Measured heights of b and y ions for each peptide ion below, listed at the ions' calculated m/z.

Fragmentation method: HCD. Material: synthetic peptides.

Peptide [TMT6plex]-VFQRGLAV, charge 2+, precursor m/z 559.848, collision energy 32
118.09 [22] (y1)
189.12 [71] (y2)
329.24 [90] (b1)
380.74 [100] (b4^2)
409.25 [19] (b5^2)
465.79 [50] (b6^2)
476.31 [26] (b2)
501.31 [85] (b7^2)
515.33 [13] (y5)
604.37 [40] (b3)
643.39 [17] (y6)
790.46 [94] (y7)
930.57 [5] (b6)

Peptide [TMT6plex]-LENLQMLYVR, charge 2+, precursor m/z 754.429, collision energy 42
175.12 [100] (y1)
274.19 [14] (y2)
343.25 [39] (b1)
437.25 [15] (y3)
472.30 [40] (b2)
550.33 [13] (y4)
586.34 [81] (b3)
681.38 [11] (y5)
699.42 [44] (b4)
809.43 [11] (y6)
827.48 [82] (b5)
922.52 [8] (y7)
958.52 [42] (b6)
1036.56 [18] (y8)
1071.61 [15] (b7)
1165.60 [16] (y9)
1234.67 [1] (b8)

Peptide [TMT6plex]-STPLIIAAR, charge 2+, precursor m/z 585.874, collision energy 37
175.12 [51] (y1)
246.16 [4] (y2)
317.20 [25] (b1)
418.25 [29] (b2)
430.28 [6] (y4)
543.36 [6] (y5)
628.39 [76] (b4)
656.45 [4] (y6)
741.47 [100] (b5)
753.50 [55] (y7)
854.55 [45] (y8)
925.59 [20] (b7)
996.63 [14] (b8)

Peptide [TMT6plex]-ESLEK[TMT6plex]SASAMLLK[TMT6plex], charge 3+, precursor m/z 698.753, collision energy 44
359.21 [56] (b1)
376.28 [100] (y1)
446.24 [35] (b2)
489.36 [44] (y2)
523.32 [11] (b5^2)
559.33 [21] (b3)
566.83 [24] (b6^2)
602.35 [17] (b7^2)
602.44 [23] (y3)
645.87 [53] (b8^2)
681.39 [57] (b9^2)
688.37 [30] (b4)
703.94 [7] (y9^2)
746.91 [37] (b10^2)
803.45 [13] (b11^2)
825.01 [4] (y11^2)
868.52 [6] (y12^2)
891.55 [15] (y6)
962.59 [7] (y7)
1049.62 [10] (y8)
1290.73 [3] (b8)
1361.77 [4] (b9)

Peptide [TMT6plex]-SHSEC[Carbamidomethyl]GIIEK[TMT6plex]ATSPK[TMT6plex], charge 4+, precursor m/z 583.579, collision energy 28
227.63 [3] (b2^2)
237.17 [14] (y2^2)
271.15 [7] (b3^2)
280.68 [3] (y3^2)
317.20 [1] (b1)
335.67 [24] (b4^2)
376.28 [6] (y1)
415.69 [25] (b5^2)
444.20 [78] (b6^2)
444.61 [4] (y8^3)
454.26 [13] (b2)
473.33 [46] (y2)
500.74 [60] (b7^2)
533.96 [33] (b10^3)
541.29 [6] (b3)
545.36 [28] (y6^2)
554.66 [3] (y11^3)
557.28 [21] (b8^2)
557.64 [26] (b11^3)
560.36 [27] (y3)
591.32 [15] (b12^3)
609.88 [65] (y7^2)
620.33 [5] (b13^3)
621.80 [9] (b9^2)
661.41 [15] (y4)
666.42 [100] (y8^2)
670.34 [10] (b4)
722.96 [10] (y9^2)
732.45 [9] (y5)
751.47 [26] (y10^2)
800.43 [1] (b10^2)
830.37 [2] (b5)
831.49 [17] (y11^2)
835.95 [2] (b11^2)
886.47 [2] (b12^2)
887.39 [6] (b6)
896.01 [2] (y12^2)
929.99 [2] (b13^2)
1000.47 [5] (b7)

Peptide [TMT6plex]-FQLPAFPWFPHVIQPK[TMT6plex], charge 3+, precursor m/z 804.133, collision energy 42
376.28 [17] (y1)
377.24 [13] (b1)
473.33 [100] (y2)
475.80 [3] (y6^2)
505.30 [43] (b2)
524.33 [2] (y7^2)
601.39 [10] (y3)
618.38 [50] (b3)
714.47 [16] (y4)
786.47 [37] (b5)
813.54 [7] (y5)
933.54 [35] (b6)
950.60 [3] (y6)
1047.65 [4] (y7)
1216.67 [2] (b8)
1363.74 [2] (b9)

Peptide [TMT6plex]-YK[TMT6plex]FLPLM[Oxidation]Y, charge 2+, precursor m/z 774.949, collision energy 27
182.08 [1] (y1)
329.12 [29] (y2)
393.23 [6] (b1)
442.20 [4] (y3)
505.83 [100] (b4^2)
539.25 [62] (y4)
554.35 [13] (b5^2)
610.89 [89] (b6^2)
684.41 [90] (b7^2)
750.49 [10] (b2)
897.56 [18] (b3)
1010.64 [72] (b4)
1107.70 [1] (b5)
1156.66 [2] (y7)
1220.78 [13] (b6)

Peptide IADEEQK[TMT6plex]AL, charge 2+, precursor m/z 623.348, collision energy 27
185.13 [32] (b2)
203.14 [7] (y2)
300.16 [26] (b3)
429.20 [22] (b4)
522.28 [100] (b7^2)
531.29 [13] (y7^2)
557.80 [76] (b8^2)
560.40 [61] (y3)
566.81 [22] (y8^2)
686.30 [12] (b6)
688.46 [62] (y4)
817.50 [50] (y5)
946.54 [21] (y6)
1043.56 [4] (b7)
1061.57 [48] (y7)
1132.60 [16] (y8)

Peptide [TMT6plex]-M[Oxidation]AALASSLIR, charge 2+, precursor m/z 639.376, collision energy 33
175.12 [100] (y1)
288.20 [5] (y2)
377.21 [29] (b1)
401.29 [4] (y3)
448.24 [10] (b2)
488.32 [6] (y4)
519.28 [9] (b3)
575.35 [6] (y5)
632.36 [33] (b4)
646.39 [11] (y6)
703.40 [5] (b5)
759.47 [8] (y7)
830.51 [11] (y8)
877.47 [6] (b7)
901.55 [22] (y9)
990.55 [6] (b8)
1103.63 [4] (b9)

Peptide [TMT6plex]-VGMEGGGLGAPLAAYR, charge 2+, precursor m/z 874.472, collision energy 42
175.12 [100] (y1)
329.24 [64] (b1)
338.18 [18] (y2)
386.26 [73] (b2)
409.22 [26] (y3)
480.26 [18] (y4)
517.30 [36] (b3)
593.34 [4] (y5)
646.34 [31] (b4)
690.39 [34] (y6)
703.36 [12] (b5)
760.39 [16] (b6)
761.43 [11] (y7)
817.41 [78] (b7)
930.49 [20] (b8)
987.51 [57] (b9)
1045.58 [8] (y11)
1058.55 [49] (b10)
1102.60 [36] (y12)
1155.60 [2] (b11)
1231.64 [11] (y13)
1268.69 [3] (b12)
1339.72 [2] (b13)
1362.68 [5] (y14)
1419.70 [26] (y15)

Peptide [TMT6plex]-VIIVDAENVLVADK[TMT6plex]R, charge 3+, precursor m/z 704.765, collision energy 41
175.12 [41] (y1)
266.69 [100] (y2^2)
324.21 [4] (y3^2)
329.24 [71] (b1)
442.32 [56] (b2)
465.80 [8] (y6^2)
515.33 [24] (y7^2)
532.38 [70] (y2)
555.41 [58] (b3)
572.36 [11] (y8^2)
654.48 [23] (b4)
672.40 [25] (y10^2)
718.44 [17] (y4)
729.91 [5] (y11^2)
769.50 [59] (b5)
779.44 [6] (y12^2)
817.51 [25] (y5)
835.99 [5] (y13^2)
840.54 [29] (b6)
892.53 [19] (y14^2)
930.59 [24] (y6)
969.58 [35] (b7)
1029.66 [6] (y7)
1083.62 [23] (b8)
1143.70 [12] (y8)
1182.69 [9] (b9)
1272.75 [7] (y9)
1343.78 [11] (y10)
1458.81 [13] (y11)
1557.88 [8] (y12)

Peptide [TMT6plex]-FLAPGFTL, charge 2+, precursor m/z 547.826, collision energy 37
132.10 [10] (y1)
233.15 [31] (y2)
377.24 [22] (b1)
490.32 [49] (b2)
534.29 [3] (y5)
561.36 [100] (b3)
658.41 [3] (b4)
715.43 [61] (b5)
862.50 [16] (b6)
963.55 [1] (b7)

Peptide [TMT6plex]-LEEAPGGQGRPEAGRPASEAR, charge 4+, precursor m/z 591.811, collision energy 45
175.12 [58] (y1)
246.16 [51] (y2)
315.66 [4] (y6^2)
343.25 [30] (b1)
375.20 [5] (y3)
457.74 [22] (y9^2)
462.23 [17] (y4)
472.30 [65] (b2)
522.27 [4] (y10^2)
533.27 [17] (y5)
564.96 [9] (y17^3)
570.79 [25] (y11^2)
578.97 [2] (b15^3)
588.63 [7] (y18^3)
601.34 [100] (b3)
612.83 [4] (b10^2)
630.32 [68] (y6)
631.65 [3] (y19^3)
672.38 [55] (b4)
674.66 [3] (y20^3)
725.88 [4] (b12^2)
769.89 [4] (y15^2)
798.40 [9] (y16^2)
843.44 [2] (y8)
846.93 [7] (y17^2)
882.45 [3] (y18^2)
883.47 [7] (b7)
1011.49 [3] (y20^2)

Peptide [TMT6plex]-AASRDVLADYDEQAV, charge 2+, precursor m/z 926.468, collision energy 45
118.09 [21] (y1)
189.12 [9] (y2)
301.21 [28] (b1)
372.24 [25] (b2)
459.28 [15] (b3)
471.78 [17] (b7^2)
507.30 [14] (b8^2)
564.81 [100] (b9^2)
615.38 [7] (b4)
646.35 [7] (b10^2)
703.86 [48] (b11^2)
730.40 [20] (b5)
768.38 [4] (b12^2)
829.47 [6] (b6)
942.56 [5] (b7)
1013.59 [4] (b8)
1128.62 [27] (b9)
1406.71 [12] (b11)